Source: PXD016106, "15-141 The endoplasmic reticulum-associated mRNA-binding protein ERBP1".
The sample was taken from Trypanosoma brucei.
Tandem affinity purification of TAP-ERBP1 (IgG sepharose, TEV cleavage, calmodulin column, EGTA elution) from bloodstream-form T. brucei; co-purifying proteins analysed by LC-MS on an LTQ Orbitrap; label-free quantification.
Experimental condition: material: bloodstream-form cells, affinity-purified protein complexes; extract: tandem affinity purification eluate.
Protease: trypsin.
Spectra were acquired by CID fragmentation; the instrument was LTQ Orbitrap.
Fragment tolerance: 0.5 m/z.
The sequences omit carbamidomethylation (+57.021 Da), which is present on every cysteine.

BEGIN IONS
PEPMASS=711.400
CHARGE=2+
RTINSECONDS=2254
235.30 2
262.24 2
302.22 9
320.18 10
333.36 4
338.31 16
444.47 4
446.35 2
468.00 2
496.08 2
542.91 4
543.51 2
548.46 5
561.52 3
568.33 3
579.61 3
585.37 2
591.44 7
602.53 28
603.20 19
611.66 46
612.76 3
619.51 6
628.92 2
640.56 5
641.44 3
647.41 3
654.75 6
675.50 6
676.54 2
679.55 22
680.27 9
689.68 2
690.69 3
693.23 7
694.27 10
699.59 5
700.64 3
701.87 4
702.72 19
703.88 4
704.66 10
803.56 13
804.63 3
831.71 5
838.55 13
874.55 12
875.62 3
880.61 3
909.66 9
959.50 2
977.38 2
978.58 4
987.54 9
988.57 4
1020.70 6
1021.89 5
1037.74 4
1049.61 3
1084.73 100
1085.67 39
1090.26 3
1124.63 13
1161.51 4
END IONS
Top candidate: ISHPIAVIM[+15.9949]APTR
ID confidence: 99%
Competing matches: n/a
PTMs: oxidation on M9; Chemical formula: C63H108N18O17S; Share of listed intensity explained: 57%; Bond coverage: 9 of 12; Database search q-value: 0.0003; Protein's organism: Trypanosoma brucei; Observed mass: 1420.785 Da; Stretches of unproven order: I1-S2, P11-R13
Annotated peaks: y4 at 444.47; y5 at 591.44; y6 at 704.66; y7 at 803.56; y8 at 874.55; y9 at 987.54; y10 at 1084.73; y10++ at 542.91; y11++ at 611.66; b3 at 338.31; b5 at 548.46; b6 at 619.51; b8 at 831.71; b9 at 978.58; b10 at 1049.61; b3-H2O at 320.18; p-H2O++ at 702.72; y7 iso1 at 804.63; y8 iso1 at 875.62; y9 iso1 at 988.57; y10 iso1 at 1085.67